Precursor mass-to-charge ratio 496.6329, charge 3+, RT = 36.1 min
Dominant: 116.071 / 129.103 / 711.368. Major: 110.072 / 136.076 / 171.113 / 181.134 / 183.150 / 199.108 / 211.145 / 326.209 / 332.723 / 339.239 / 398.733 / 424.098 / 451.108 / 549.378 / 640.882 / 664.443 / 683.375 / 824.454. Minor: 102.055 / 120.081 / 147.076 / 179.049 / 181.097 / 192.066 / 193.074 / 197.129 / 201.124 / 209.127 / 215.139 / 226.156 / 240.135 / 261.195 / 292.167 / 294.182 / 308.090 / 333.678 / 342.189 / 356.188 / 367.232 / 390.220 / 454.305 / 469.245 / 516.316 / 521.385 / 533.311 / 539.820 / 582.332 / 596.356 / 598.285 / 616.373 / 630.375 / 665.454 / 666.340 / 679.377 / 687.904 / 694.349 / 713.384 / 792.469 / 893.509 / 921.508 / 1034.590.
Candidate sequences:
  IPKENELPIKPIP - 0.99
Mods: none
Chemical formula: C70H118N16O19
Precursor error: +0.6 ppm
Intensity explained: 46%
Bond coverage: 11 of 12
Precursor neutral mass: 1486.877 Da
Stretches of unproven order: E4-N5
Identified fragments: 102.06 immonium E, 116.07 y1, 183.15 a2, 211.15 b2, 326.21 y3, 332.72 y6^2, 339.24 b3, 356.19 b6^2, 454.31 y4, 469.25 PKEN internal, 549.38 PIKPI internal, 582.33 b5, 598.29 PKENE internal, 630.38 b11^2, 664.44 y6, 683.38 a6, 687.90 y12^2, 694.35 b6-NH3, 711.37 b6, 824.45 b7, 893.51 a8, 921.51 b8, 1034.59 b9

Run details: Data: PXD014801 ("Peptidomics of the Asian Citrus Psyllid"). The sample was prepared from Diaphorina citri. No enzymatic digestion preceded the measurement of these peptides. The mass spectrometer was Orbitrap Fusion Lumos.